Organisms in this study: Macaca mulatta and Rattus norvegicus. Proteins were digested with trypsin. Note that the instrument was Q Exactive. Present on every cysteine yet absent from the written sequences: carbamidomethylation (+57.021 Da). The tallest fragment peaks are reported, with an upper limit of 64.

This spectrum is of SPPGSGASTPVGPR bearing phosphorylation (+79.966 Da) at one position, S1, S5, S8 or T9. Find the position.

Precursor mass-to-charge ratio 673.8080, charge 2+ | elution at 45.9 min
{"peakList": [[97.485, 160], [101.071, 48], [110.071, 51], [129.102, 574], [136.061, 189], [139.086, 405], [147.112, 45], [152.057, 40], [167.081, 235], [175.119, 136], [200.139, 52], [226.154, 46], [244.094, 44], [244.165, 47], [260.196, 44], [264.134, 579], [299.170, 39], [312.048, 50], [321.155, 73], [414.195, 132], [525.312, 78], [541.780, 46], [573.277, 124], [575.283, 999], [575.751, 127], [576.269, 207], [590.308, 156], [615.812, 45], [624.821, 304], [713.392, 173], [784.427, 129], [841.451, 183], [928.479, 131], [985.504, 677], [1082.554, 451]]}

S[+79.9663]PPGSGASTPVGPR, modified at S1. Take y13++ at 590.308, y11 at 985.504 and y12 at 1082.554: this evidence fits S1 and not S5. Ion(s) y9 at 841.451, y11 at 985.504 and y12 at 1082.554: match for S1, no match for S8. The ion evidence from y9 at 841.451, y11 at 985.504 and y12 at 1082.554 matches a modified S1 and not a modification on T9.

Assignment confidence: almost certain
Peaks accounted for: [(167.081, "b2-H3PO4"), (175.119, "y1"), (264.134, "b3-H3PO4"), (321.155, "b4-H3PO4"), (525.312, "y5"), (541.780, "y12++"), (590.308, "y13++"), (624.821, "precursor-H3PO4++"), (713.392, "y7"), (784.427, "y8"), (841.451, "y9"), (928.479, "y10"), (985.504, "y11"), (1082.554, "y12")]